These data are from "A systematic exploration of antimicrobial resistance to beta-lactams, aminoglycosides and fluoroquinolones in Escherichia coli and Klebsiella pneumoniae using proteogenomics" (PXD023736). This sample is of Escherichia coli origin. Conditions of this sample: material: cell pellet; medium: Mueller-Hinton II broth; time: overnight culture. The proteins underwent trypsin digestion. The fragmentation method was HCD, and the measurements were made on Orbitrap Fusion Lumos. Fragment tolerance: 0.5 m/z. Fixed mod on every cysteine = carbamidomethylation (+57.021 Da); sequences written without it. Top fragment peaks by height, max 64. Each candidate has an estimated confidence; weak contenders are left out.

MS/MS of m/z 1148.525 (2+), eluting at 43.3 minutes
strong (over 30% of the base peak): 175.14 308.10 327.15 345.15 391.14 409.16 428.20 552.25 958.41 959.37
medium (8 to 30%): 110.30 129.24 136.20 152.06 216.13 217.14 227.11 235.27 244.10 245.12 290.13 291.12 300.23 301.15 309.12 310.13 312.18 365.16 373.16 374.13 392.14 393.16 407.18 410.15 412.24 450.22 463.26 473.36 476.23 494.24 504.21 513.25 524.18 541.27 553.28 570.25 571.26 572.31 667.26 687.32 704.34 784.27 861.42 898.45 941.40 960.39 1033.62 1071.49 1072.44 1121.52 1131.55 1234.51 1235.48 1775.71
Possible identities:
1. CM(+15.99)TIPSDQLYLPGHDYVDR | secure, 99%
Modifications: oxidation on M2
Molecular formula: C99H150N26O33S2
Monoisotopic mass: 2295.0300 Da
Bond coverage: 10 of 18
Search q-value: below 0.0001
Protein match: Fructose-bisphosphate aldolase class 1 (fbaB, P0A991)
Protein's organism: Escherichia coli
Neutral mass: 2295.035 Da
Peak identities:
mz,ion
136.20,imm(Y)
175.14,y1
290.13,y2
308.10,b2
391.14,b3-H2O
392.14,b3-H2O M+1
409.16,b3
410.15,b3 M+1
494.24,a4
504.21,b4-H2O
552.25,y4
553.28,y4 M+1
667.26,y5
861.42,y7
941.40,y8-NH3
958.41,y8
959.37,y8 M+1
1071.49,y9
1072.44,y9 M+1
1234.51,y10
1235.48,y10 M+1